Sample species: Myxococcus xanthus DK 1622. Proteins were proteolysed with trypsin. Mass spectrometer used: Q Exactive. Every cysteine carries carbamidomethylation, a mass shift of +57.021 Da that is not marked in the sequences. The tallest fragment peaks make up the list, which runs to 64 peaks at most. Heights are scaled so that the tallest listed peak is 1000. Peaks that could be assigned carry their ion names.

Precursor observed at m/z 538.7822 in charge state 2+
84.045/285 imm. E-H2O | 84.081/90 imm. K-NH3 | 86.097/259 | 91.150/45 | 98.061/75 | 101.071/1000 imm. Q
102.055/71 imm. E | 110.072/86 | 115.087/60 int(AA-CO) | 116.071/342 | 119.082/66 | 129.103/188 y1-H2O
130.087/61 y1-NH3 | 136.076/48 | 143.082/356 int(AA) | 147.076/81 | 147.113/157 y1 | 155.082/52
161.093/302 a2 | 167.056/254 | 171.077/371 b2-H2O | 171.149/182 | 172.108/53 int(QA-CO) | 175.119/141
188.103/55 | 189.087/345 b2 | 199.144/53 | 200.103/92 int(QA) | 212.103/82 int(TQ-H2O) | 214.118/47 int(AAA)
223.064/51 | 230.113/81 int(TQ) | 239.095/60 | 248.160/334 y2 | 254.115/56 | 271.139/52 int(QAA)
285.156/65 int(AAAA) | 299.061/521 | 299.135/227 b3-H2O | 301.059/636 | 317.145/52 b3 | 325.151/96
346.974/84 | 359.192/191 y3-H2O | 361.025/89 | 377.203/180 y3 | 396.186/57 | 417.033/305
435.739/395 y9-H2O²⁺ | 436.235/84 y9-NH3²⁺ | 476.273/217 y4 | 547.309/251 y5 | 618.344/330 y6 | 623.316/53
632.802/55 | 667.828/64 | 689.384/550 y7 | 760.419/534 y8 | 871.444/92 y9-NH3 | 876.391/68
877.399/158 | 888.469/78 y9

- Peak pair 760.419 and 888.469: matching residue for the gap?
  Peak-to-peak difference 128.050; matches glutamine (Q), residue mass 128.059.

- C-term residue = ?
  It is lysine (K).

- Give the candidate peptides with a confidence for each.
  * STQAAAAVETK (prob. 99%)

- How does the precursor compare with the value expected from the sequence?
  The calculated value is m/z 538.7828, and the resulting error is -1.0 ppm.

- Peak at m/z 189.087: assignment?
  At m/z 189.087 the ion is b2, which denotes the first 2 residues (ST), charge 1+.

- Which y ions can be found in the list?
  y1, y2, y3, y4, y5, y6, y7, y8 and y9.